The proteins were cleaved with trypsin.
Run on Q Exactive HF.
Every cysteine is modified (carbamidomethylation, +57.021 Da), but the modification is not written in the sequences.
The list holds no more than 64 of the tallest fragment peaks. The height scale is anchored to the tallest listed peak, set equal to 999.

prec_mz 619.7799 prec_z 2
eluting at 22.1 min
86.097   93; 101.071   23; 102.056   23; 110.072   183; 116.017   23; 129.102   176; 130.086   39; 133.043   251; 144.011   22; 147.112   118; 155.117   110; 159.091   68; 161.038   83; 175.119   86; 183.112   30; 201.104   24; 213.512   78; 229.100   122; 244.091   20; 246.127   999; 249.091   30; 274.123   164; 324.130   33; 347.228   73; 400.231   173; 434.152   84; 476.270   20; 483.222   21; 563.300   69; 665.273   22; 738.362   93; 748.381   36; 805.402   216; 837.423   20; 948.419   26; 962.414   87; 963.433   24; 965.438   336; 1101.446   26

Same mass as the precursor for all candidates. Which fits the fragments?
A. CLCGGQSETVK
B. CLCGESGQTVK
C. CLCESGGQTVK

Result: A, CLCGGQSETVK. b and y ions matched: 10 for A, 8 for B and 7 for C.

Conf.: very strong, 99%
Identified fragments: 86.097 (Imm-L/I), 101.071 (Imm-Q), 102.056 (Imm-E), 129.102 (y1-H2O), 130.086 (y1-NH3), 133.043 (a1), 147.112 (y1), 246.127 (a2), 274.123 (b2), 347.228 (y3), 434.152 (b3), 476.270 (y4), 483.222 (y9(2+)), 563.300 (y5), 748.381 (y7), 805.402 (y8), 948.419 (y9-NH3), 965.438 (y9)